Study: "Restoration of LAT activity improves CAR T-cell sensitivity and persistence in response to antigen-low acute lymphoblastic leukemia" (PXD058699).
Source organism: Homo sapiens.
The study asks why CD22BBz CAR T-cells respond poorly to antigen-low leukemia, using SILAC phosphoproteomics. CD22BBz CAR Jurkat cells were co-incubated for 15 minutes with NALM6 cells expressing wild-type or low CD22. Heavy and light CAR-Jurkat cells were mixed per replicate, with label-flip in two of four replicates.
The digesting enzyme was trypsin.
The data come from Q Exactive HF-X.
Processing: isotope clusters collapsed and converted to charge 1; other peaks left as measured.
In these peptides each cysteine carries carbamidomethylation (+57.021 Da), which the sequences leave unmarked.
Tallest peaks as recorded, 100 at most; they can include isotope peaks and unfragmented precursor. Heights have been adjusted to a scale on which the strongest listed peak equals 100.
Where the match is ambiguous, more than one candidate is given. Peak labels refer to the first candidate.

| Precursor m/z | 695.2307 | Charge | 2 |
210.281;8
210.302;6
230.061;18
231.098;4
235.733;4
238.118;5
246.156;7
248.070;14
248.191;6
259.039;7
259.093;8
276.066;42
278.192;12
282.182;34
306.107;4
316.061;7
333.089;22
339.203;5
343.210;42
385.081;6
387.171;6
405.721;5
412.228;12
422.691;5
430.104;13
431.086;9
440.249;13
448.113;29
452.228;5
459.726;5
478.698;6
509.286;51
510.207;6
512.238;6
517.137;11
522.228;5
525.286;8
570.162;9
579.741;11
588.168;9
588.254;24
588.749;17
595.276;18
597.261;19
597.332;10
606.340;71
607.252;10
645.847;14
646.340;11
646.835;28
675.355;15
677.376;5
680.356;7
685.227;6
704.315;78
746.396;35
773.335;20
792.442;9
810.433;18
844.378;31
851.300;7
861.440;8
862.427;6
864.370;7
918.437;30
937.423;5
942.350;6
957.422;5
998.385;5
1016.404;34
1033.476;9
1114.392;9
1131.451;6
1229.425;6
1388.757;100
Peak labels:
246.16	y2 +AR
343.21	y3 +P
510.21	y4 +S[+79.9663]
704.32	y6 +PP
942.35	y8 +AS[+79.9663]
1114.39	y10 +GD
1229.43	y11 +D
276.07	b2 +CD
333.09	b3 +G
448.11	b4 +D
412.23	y4-98
509.29	y5-98
606.34	y6-98
773.34	y7-98
387.17	y7-98^2
844.38	y8-98
422.69	y8-98^2
1131.45	y11-98
430.10	b4-18
588.17	b6-98
685.23	b7-98
248.07	a2
Match: CDGDAS[+79.9663]PPS[+79.9663]PAR
Match confidence: 99%
Not ruled out: none
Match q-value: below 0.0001 | Source protein: Histone RNA hairpin-binding protein (SLBP, Q14493) | Position in protein: 15-26 | Organism: Homo sapiens | Neutral mass: 1388.447 Da